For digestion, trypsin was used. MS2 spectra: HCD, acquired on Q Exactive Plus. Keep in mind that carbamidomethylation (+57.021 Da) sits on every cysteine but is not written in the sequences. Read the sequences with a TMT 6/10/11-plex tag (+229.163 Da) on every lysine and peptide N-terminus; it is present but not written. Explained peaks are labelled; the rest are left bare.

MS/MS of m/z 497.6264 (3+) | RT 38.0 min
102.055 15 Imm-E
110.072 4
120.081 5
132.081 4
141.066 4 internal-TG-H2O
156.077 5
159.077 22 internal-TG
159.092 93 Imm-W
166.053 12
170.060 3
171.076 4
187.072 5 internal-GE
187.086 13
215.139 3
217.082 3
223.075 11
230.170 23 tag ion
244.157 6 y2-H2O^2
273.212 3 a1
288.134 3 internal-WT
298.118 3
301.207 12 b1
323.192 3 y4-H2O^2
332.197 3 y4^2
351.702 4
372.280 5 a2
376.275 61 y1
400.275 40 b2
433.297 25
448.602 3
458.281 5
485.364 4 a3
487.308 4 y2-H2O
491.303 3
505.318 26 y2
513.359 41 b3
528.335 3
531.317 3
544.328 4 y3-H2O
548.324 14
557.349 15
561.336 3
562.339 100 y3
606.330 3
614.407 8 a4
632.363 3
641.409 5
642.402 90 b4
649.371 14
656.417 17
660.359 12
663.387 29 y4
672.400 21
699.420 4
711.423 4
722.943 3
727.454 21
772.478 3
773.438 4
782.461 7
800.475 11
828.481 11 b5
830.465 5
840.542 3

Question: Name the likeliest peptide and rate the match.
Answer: AVIEWTGEK
Est. probability: 99%
Competing matches: none close